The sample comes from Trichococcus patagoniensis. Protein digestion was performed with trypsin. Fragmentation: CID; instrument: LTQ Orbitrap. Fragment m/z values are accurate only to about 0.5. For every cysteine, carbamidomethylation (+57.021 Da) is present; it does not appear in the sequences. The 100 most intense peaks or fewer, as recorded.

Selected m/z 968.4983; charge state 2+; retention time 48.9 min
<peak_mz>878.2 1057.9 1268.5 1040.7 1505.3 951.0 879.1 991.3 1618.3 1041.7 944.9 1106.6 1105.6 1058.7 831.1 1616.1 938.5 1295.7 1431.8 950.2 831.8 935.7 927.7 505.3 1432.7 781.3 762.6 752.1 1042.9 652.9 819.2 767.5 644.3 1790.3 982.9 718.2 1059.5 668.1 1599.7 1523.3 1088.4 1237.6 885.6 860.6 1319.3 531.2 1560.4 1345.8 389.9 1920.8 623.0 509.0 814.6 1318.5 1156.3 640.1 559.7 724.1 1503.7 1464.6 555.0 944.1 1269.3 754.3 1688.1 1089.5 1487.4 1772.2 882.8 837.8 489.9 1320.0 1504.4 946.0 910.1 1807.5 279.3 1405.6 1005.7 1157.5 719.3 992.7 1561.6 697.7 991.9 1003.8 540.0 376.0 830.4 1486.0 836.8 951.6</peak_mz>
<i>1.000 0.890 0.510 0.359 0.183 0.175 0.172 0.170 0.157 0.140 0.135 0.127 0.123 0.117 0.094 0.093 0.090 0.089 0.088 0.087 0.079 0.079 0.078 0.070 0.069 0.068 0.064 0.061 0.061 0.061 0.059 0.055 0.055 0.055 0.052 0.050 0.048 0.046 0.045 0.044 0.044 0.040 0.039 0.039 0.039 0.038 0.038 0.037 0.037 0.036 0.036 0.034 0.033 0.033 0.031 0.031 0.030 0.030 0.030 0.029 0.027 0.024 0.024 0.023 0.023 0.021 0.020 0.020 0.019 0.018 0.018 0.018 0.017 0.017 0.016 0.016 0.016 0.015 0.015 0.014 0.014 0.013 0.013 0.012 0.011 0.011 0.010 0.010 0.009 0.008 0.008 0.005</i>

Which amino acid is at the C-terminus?
K = lysine.

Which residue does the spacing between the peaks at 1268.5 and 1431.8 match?
The difference is 163.3, which corresponds to tyrosine (Y), residue mass 163.1.

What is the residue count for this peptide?
It has 16 residues.

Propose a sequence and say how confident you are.
DFIEYYNLPYSVIATK (confident)

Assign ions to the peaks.
505.3,b4
531.2,y5
668.1,b5
781.3,y7
831.1,b6
878.2,y8
879.1,y8 iso1
991.3,y9
1040.7,b8-H2O
1041.7,b8-H2O iso1
1105.6,y10
1268.5,y11
1269.3,y11 iso1
1318.5,b10
1405.6,b11
1431.8,y12
1432.7,y12 iso1
1599.7,b13-H2O

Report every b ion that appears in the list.
b4, b5, b6, b10 and b11.

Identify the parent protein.
Probable GTP-binding protein EngB (engB, A0A2T5ILL3), residues 128 to 143.

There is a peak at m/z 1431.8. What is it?
It is y12 at m/z 1431.8: the last 12 residues (YYNLPYSVIATK), charge 1+.